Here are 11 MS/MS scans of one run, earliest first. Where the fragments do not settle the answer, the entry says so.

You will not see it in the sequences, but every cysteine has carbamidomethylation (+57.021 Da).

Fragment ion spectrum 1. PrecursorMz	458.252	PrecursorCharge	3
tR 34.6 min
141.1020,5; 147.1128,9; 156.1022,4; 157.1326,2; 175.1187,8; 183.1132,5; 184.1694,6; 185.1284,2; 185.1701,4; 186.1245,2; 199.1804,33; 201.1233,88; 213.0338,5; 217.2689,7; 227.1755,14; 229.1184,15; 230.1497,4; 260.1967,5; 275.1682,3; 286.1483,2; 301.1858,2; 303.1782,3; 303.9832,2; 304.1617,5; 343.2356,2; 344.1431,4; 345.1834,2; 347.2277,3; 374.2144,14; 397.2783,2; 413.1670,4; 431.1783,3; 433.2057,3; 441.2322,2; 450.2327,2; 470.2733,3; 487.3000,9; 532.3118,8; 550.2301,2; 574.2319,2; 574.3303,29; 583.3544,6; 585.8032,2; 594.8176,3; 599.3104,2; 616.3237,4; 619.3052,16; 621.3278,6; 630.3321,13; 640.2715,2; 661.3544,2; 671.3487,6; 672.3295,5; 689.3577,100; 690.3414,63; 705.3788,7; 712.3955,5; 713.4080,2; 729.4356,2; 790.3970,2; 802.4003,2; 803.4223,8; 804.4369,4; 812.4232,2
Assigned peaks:
- y1, 147.11
- y2, 260.20
- y3, 347.23
- y5, 532.31
- y6, 661.35
- y7, 790.40
- y10 2+, 594.82
- y11 2+, 630.33
- b2, 185.13
- b5, 583.35
- b6, 712.40
- y10-H2O 2+, 585.80
- y11-H2O 2+, 621.33
- a2, 157.13
ID: LARLEEEGQSLK
P(correct): 90%
Molecular formula: C58H101N17O21 | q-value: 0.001

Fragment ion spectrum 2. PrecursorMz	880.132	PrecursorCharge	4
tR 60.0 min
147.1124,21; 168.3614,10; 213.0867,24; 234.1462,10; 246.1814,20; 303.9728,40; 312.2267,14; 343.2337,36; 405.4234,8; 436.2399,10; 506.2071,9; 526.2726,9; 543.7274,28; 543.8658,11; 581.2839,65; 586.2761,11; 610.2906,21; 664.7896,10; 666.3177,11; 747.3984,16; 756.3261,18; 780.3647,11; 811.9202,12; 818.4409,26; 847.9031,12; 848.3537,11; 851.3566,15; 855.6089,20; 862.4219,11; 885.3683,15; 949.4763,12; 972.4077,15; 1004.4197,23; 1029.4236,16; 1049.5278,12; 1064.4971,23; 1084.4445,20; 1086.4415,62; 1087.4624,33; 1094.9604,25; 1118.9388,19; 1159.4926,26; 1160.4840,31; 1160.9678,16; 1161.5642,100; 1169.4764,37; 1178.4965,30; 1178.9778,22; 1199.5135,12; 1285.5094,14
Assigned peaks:
- y1, 147.11
- y2, 246.18
- y3, 343.23
- y6, 747.40
- y7, 818.44
- y8, 949.48
- y9, 1064.50
- y10, 1161.56
- y10 2+, 581.28
- y20 2+, 1094.96
- y21 2+, 1159.49
- b5, 526.27
- b7, 756.33
- b8, 885.37
- b9, 972.41
- b10, 1029.42
- b11, 1086.44
- b11 2+, 543.73
- b12, 1199.51
- b13 2+, 664.79
- b20 2+, 1004.42
- b21 2+, 1084.44
- y12-H2O 2+, 666.32
- b10-H2O 2+, 506.21
- b22-H2O 2+, 1118.94
- b23-H2O 2+, 1169.48
- internal PD, 213.09
ID: RGPSQDDESGGLEDSPDHGACSTPDMAQFEPVK as its M+1 isotope
P(correct): 99%
Molecular formula: C143H218N42O58S2 | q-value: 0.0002

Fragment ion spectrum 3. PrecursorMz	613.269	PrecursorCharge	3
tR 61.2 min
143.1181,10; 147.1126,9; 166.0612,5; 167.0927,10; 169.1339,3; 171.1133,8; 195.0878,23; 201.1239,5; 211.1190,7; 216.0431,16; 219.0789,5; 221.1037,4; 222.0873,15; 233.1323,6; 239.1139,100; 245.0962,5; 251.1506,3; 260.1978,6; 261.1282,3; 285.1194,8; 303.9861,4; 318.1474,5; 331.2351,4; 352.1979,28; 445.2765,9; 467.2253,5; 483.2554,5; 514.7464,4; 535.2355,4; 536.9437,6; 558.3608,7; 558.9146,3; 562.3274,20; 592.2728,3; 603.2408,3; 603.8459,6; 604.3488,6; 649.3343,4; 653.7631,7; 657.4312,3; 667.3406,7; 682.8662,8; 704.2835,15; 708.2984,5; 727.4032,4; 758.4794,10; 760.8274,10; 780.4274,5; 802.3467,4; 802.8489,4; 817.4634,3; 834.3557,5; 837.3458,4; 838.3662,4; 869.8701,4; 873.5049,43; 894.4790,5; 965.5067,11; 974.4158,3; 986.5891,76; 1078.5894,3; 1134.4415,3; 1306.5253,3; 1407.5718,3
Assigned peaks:
- y2, 285.12
- y5, 708.30
- y6, 837.35
- y7, 974.42
- y8, 1134.44
- y9 2+, 603.24
- y10, 1306.53
- y10 2+, 653.76
- y11, 1407.57
- y11 2+, 704.28
- y12 2+, 760.83
- y13 2+, 834.36
- y14 2+, 869.87
- b2, 171.11
- b3, 318.15
- y13-CH4SO 2+, 802.35
- a2, 143.12
- y13-CH4SO 2+ M+1, 802.85
ID: VAM(ox)ITTACHEFFEHE
P(correct): 99%
Molecular formula: C80H116N20O26S2 | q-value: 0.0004

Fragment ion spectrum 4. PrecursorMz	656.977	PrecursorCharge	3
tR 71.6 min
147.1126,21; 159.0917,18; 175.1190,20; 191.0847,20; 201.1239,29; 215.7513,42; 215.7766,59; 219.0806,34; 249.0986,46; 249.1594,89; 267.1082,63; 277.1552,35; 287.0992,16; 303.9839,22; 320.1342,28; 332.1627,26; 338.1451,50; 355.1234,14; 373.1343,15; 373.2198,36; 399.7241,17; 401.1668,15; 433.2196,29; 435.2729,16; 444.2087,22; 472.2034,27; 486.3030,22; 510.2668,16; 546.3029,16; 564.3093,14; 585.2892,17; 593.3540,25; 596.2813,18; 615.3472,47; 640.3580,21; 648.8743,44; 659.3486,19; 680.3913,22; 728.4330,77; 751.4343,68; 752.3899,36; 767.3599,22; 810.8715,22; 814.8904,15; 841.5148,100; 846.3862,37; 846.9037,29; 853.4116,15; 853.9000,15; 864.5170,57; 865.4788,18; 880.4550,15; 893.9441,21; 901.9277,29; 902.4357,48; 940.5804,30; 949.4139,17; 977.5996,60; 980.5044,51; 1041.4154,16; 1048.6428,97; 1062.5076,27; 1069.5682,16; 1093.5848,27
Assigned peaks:
- y1, 175.12
- y3, 435.27
- y7, 949.41
- y8, 1062.51
- y12 2+, 767.36
- y13 2+, 810.87
- y14 2+, 846.39
- b2, 277.16
- a2, 249.16
ID: LYASDQEVLDM(ox)HDFLR as its M+1 isotope
P(correct): 85%
Molecular formula: C86H130N22O29S | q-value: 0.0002

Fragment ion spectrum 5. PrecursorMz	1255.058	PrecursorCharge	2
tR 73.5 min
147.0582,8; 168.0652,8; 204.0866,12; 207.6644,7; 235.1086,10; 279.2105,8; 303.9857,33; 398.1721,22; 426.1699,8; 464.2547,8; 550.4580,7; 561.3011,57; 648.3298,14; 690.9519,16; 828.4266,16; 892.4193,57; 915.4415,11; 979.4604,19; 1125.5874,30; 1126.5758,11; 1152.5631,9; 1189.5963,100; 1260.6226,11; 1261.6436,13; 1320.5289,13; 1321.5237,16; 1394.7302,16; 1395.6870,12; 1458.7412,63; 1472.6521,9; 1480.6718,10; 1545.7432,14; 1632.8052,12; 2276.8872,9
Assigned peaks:
- y4, 464.25
- y5, 561.30
- y6, 648.33
- y8, 892.42
- y9, 979.46
- y11, 1189.60
- y12, 1260.62
- y14, 1458.74
- y15, 1545.74
- y16, 1632.81
- b2, 235.11
- b3, 398.17
- b12, 1320.53
- y8-CH4SO, 828.43
- y14-CH4SO, 1394.73
- internal YFN(deam), 426.17
- b12 M+1, 1321.52
ID: YAYFN(deam)GCSSPTAPLSPM(ox)SPPGYK
P(correct): 90%
Molecular formula: C113H161N25O36S2

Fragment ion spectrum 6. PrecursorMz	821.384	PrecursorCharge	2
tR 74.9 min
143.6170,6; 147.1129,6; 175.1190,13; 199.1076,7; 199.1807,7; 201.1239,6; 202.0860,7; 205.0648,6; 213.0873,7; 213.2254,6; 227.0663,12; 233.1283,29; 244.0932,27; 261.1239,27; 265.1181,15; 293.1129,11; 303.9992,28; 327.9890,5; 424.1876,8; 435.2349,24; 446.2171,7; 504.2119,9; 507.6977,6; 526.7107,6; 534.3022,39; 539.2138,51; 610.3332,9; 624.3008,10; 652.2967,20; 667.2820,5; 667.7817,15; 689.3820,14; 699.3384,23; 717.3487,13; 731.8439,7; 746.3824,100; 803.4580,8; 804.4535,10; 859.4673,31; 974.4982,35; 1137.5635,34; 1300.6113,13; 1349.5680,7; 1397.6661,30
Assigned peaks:
- y1, 175.12
- y3, 435.23
- y4, 534.30
- y6, 746.38
- y7, 859.47
- y8, 974.50
- y9, 1137.56
- y10, 1300.61
- y11, 1397.67
- y11 2+, 699.34
- b2, 244.09
- b4, 504.21
- b5, 667.28
- b2-NH3, 227.07
- internal PD, 213.09
- internal PY-CO, 233.13
- internal PY, 261.12
- internal PYY, 424.19
- internal PYYD, 539.21
- internal PYYDI, 652.30
ID: DQPYYDIPDVPYR as its M+1 isotope
P(correct): 99%
Molecular formula: C76H105N17O24 | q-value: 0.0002

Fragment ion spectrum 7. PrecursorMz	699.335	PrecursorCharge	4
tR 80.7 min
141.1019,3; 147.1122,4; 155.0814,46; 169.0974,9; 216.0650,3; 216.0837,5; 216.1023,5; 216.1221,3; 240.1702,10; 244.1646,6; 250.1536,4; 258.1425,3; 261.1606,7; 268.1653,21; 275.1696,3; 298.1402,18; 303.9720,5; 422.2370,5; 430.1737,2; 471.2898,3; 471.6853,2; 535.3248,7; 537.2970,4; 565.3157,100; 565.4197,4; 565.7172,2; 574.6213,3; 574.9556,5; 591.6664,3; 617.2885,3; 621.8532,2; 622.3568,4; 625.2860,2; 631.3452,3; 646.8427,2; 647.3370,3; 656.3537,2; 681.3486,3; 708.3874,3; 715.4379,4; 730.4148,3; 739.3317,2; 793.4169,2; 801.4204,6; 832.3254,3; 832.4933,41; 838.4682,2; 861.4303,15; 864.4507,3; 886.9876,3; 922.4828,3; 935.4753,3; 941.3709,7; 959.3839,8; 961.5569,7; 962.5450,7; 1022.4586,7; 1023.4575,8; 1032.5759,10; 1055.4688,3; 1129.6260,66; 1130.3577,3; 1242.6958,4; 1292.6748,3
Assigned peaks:
- y1, 147.11
- y3 2+, 216.12
- y6, 656.35
- y7, 793.42
- y8, 864.45
- y9, 935.48
- y12, 1292.67
- y12 2+, 646.84
- y16 2+, 861.43
- y16 3+, 574.62
- b9, 959.38
- b9-H2O, 941.37
- b9-NH3 2+, 471.69
- a3, 258.14
- y16 3+ M+1, 574.96
ID: LGDHGYDNSLPSMNPFLAAHGPAFHK as its M+1 isotope
P(correct): 90%
Molecular formula: C126H181N35O36S | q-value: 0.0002

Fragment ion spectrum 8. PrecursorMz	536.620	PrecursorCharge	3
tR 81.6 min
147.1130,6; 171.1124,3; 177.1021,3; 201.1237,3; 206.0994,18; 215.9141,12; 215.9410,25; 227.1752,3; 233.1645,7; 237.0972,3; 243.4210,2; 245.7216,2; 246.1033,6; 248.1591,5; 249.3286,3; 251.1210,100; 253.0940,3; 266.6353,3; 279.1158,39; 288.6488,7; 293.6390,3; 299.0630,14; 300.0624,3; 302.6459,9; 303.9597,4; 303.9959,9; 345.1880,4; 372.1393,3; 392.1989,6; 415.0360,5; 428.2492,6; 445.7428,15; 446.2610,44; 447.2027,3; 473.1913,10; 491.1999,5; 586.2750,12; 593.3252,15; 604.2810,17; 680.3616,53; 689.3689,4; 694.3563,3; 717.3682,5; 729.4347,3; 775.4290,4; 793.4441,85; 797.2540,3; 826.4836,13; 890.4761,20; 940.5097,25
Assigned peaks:
- y1, 147.11
- y7, 890.48
- y7 2+, 445.74
- b2, 253.09
- b4, 491.20
- b4 2+, 246.10
- b5, 604.28
- b5 2+, 302.65
- b6, 717.37
- y4-NH3 2+, 288.65
- y6-CH4SO, 729.43
- y7-CH4SO, 826.48
- b3-H2O, 372.14
- b4-H2O, 473.19
- b4-H2O 2+, 237.10
- b5-H2O, 586.28
- b5-H2O 2+, 293.64
- a6, 689.37
ID: HDHTLIPTVM(ox)WLK as its M+1 isotope
P(correct): 70%

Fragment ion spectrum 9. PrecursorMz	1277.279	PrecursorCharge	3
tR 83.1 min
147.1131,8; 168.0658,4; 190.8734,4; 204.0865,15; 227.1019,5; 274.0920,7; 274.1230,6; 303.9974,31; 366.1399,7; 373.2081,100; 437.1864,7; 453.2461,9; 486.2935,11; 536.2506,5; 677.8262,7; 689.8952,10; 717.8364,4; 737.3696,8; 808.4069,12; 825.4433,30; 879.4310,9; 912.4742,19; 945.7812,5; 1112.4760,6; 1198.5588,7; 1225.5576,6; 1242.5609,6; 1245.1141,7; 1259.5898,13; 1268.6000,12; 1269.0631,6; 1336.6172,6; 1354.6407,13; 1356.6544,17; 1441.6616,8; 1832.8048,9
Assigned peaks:
- y1, 147.11
- y3, 373.21
- y4, 486.29
- y7, 825.44
- y8, 912.47
- y12, 1356.65
- b12, 1354.64
- b13, 1441.66
- y7-NH3, 808.41
- b12-H2O, 1336.62
- internal PE, 227.10
- internal PQNI, 453.25
ID: QQGLEDAEQELLSDDASSVSQIQSQTQSPQNIPEK as its M+2 isotope
P(correct): 60%

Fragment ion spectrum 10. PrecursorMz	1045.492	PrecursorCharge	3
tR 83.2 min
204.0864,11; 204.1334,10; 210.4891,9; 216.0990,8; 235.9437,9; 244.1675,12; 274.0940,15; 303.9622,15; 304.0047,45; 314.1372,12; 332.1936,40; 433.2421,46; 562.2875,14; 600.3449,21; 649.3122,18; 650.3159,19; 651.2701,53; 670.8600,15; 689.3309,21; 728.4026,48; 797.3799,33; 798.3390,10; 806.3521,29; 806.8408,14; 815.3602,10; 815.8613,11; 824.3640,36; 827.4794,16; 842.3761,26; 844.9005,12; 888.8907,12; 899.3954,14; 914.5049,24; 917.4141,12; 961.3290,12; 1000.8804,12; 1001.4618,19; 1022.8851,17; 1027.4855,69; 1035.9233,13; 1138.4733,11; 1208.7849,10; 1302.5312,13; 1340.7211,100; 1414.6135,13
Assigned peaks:
- y6, 600.34
- y8, 728.40
- y9, 827.48
- y10, 914.50
- y14, 1340.72
- y14 2+, 670.86
- b10, 1138.47
- b11 2+, 651.27
- b12, 1414.61
- b14 2+, 815.86
- b14-H2O 2+, 806.84
- internal PTD, 314.14
ID: M(ox)DHFEGPPPNYIN(deam)TYPTDLSVGAGPASLR as its M+1 isotope
P(correct): 70%
Runners-up: M(ox)DHFEGPPPNYINTYPTDLSVGAGPASLR as its M+2 isotope (10%)

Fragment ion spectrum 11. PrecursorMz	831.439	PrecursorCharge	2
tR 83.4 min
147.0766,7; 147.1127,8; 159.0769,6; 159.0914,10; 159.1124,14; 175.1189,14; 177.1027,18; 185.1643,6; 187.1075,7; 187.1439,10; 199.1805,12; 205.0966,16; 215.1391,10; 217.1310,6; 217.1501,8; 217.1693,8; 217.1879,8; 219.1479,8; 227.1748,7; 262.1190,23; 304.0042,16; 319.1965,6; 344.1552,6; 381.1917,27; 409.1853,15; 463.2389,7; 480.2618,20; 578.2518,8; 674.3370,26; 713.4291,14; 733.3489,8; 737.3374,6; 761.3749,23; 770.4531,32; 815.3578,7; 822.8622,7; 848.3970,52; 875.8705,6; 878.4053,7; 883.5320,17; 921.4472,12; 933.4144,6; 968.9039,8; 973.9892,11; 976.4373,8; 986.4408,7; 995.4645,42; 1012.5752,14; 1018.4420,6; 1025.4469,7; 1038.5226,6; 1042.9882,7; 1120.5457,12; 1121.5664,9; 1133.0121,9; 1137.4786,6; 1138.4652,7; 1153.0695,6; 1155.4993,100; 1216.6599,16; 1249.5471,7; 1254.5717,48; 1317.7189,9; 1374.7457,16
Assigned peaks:
- y1, 175.12
- y6, 713.43
- y7, 770.45
- y8, 883.53
- y9, 1012.58
- y11, 1216.66
- y12, 1317.72
- y13, 1374.75
- b2, 159.08
- b4, 344.16
ID: SAQGTGFELGPLQSIR as its M+1 isotope
P(correct): 99%
Molecular formula: C72H117N21O24 | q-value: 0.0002

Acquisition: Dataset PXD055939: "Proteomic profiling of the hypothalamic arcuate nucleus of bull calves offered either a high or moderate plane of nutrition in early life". The origin of the sample is Bos taurus. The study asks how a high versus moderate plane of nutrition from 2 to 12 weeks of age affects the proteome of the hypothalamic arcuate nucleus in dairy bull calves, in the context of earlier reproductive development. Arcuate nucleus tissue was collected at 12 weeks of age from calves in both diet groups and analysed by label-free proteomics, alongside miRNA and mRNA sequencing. Tissue homogenised with beads, protein extracted and digested with the PreOmics iST kit; peptides in 3% acetonitrile/0.1% formic acid analysed by label-free nanoLC-MS/MS on an M-Class UPLC coupled to a Q Exactive HF-X; MaxQuant/Andromeda search. Conditions of this sample: material: hypothalamic arcuate nucleus. Cleavage enzyme: trypsin. Precursor fragmentation: HCD.